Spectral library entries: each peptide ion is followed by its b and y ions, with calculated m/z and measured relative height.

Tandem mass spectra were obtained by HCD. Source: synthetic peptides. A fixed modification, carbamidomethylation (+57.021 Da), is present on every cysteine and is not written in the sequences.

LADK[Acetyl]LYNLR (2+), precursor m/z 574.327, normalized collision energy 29
175.119[150] [y1]
185.128[350] [b2]
288.203[140] [y2]
300.155[150] [b3]
402.246[290] [y3]
424.753[50] [y6++]
470.261[230] [b4]
482.267[180] [y7++]
517.785[140] [y8++]
565.309[899] [y4]
583.345[50] [b5]
678.393[799] [y5]
746.408[30] [b6]
848.499[340] [y6]
963.526[999] [y7]
1034.563[320] [y8]

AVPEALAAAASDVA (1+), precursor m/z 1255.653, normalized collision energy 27
468.245[130] [b5]
581.329[360] [b6]
604.294[60] [y7]
652.366[649] [b7]
675.331[50] [y8]
723.404[979] [b8]
794.441[999] [b9]
865.478[649] [b10]
952.510[160] [b11]
1067.537[360] [b12]
1085.547[350] [y12]
1166.605[160] [b13]

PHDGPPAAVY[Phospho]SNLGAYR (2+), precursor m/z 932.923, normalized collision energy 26
175.119[170] [y1]
235.119[779] [b2]
338.182[90] [y2]
350.146[529] [b3]
407.167[260] [b4]
466.241[160] [y4]
504.220[60] [b5]
579.325[60] [y5]
672.310[330] [b7]
729.842[360] [y13++]
743.347[190] [b8]
758.353[90] [y14++]
815.867[170] [y15++]
842.416[90] [b9]
884.396[999] [y16++]
1023.430[230] [y8]
1085.445[50] [b10]
1122.498[210] [y9]
1193.535[490] [y10]
1264.572[80] [y11]
1361.625[200] [y12]
1399.604[60] [b13]
1458.678[350] [y13]
1515.699[639] [y14]
1630.726[529] [y15]

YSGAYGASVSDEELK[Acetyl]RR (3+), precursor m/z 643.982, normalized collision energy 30
175.119[30] [y1]
251.103[130] [b2]
308.124[90] [b3]
379.161[60] [b4]
436.751[80] [y6++]
537.781[30] [y8++]
587.315[20] [y9++]
630.831[120] [y10++]
666.349[120] [y11++]
694.860[779] [y12++]
776.392[839] [y13++]
811.910[190] [y14++]
840.421[999] [y15++]
872.495[40] [y6]
883.937[669] [y16++]

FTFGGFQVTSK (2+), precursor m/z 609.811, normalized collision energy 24
147.113[30] [y1]
234.145[80] [y2]
249.123[709] [b2]
335.193[150] [y3]
396.192[20] [b3]
434.261[60] [y4]
453.213[60] [b4]
485.753[729] [y9++]
510.235[20] [b5]
536.277[160] [y10++]
562.320[80] [y5]
657.303[10] [b6]
709.388[80] [y6]
766.409[220] [y7]
785.362[20] [b7]
823.431[619] [y8]
884.430[30] [b8]
970.499[999] [y9]
985.478[10] [b9]
1071.547[100] [y10]

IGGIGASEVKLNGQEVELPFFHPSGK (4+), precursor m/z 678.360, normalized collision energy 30
147.113[40] [y1]
171.113[180] [b2]
204.134[20] [y2]
228.134[330] [b3]
291.166[20] [y3]
341.218[80] [b4]
388.219[310] [y4]
458.737[390] [y8++]
469.277[10] [b6]
515.279[110] [y9++]
525.278[100] [y5]
556.309[10] [b7]
579.801[20] [y10++]
629.335[30] [y11++]
672.346[170] [y6]
727.386[120] [b15++]
776.920[50] [b16++]
784.420[40] [b9]
786.396[20] [y14++]
790.741[60] [y22+++]
807.425[20] [b23+++]
819.415[130] [y7]
828.436[20] [y23+++]
841.441[60] [b17++]
843.418[40] [y15++]
866.450[50] [y25+++]
899.960[20] [y16++]
912.515[40] [b10]
916.468[999] [y8]
964.007[40] [y17++]
1013.541[30] [y18++]
1029.552[170] [y9]
1121.579[70] [y20++]
1158.594[150] [y10]
1185.608[40] [y22++]
1257.663[40] [y11]
1386.705[10] [y12]

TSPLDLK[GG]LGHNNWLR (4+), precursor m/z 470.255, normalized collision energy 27
175.119[30] [y1]
189.087[210] [b2]
286.140[20] [b3]
288.203[30] [y2]
399.224[40] [b4]
417.895[20] [y9+++]
420.217[70] [y6++]
448.728[120] [y7++]
455.590[80] [y10+++]
474.282[30] [y3]
493.932[20] [y11+++]
505.270[240] [y8++]
514.251[10] [b5]
520.293[10] [b9++]
531.627[20] [y12+++]
563.978[999] [y13+++]
588.325[40] [y4]
592.988[60] [y14+++]
626.339[160] [y9++]
627.335[40] [b6]
682.881[80] [y10++]
702.368[90] [y5]
740.394[360] [y11++]
796.936[210] [y12++]
839.427[20] [y6]
896.449[70] [y7]
1009.533[30] [y8]

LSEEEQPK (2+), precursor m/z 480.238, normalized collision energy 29
147.113[20] [y1]
201.123[290] [b2]
244.166[400] [y2]
372.224[60] [y3]
423.696[20] [y7++]
501.267[130] [y4]
630.309[260] [y5]
759.352[619] [y6]
846.384[999] [y7]

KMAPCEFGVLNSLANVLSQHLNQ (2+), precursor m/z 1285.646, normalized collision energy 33
147.076[210] [y1]
261.119[130] [y2]
331.180[380] [b3]
374.203[60] [y3]
511.262[999] [y4]
588.263[100] [b5]
639.321[150] [y5]
667.815[90] [b12++]
717.306[220] [b6]
726.353[619] [y6]
759.876[90] [b14++]
816.897[100] [b15++]
839.437[460] [y7]
864.374[260] [b7]
866.431[250] [b16++]
921.396[130] [b8]
938.505[130] [y8]
1020.464[410] [b9]
1052.548[200] [y9]
1099.048[170] [b20++]
1120.560[180] [y20++]
1123.585[290] [y10]
1133.548[210] [b10]
1155.590[150] [b21++]
1156.079[190] [y21++]
1212.612[130] [b22++]
1236.670[100] [y11]
1247.591[100] [b11]
1323.702[120] [y12]
1334.623[50] [b12]
1437.745[120] [y13]
1447.707[60] [b13]
1550.828[40] [y14]

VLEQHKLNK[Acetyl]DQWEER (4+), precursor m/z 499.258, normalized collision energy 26
175.119[110] [y1]
213.160[170] [b2]
304.162[460] [y2]
310.145[100] [y4++]
342.202[20] [b3]
416.563[120] [b10+++]
433.204[999] [y3]
459.249[60] [b11+++]
481.775[20] [b8++]
521.276[20] [b12+++]
566.827[80] [b9++]
594.624[190] [y13+++]
607.320[20] [b5]
619.283[649] [y4]
624.341[420] [b10++]
632.318[400] [y14+++]
688.370[340] [b11++]
747.342[70] [y5]
762.881[30] [y11++]
781.410[60] [b12++]
862.369[20] [y6]

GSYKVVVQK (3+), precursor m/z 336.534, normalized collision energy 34
145.061[333] [b2]
147.113[771] [y1]
187.624[35] [y3++]
275.171[841] [y2]
308.124[53] [b3]
350.739[123] [y6++]
374.240[999] [y3]
432.271[53] [y7++]
436.219[123] [b4]
473.308[543] [y4]
535.287[648] [b5]
572.377[614] [y5]
634.356[88] [b6]
700.472[175] [y6]

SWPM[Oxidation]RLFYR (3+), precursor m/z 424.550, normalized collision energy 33
175.119[285] [y1]
274.119[380] [b2]
377.722[95] [y5++]
451.239[95] [y6++]
485.251[95] [y3]
499.766[999] [y7++]
598.335[190] [y4]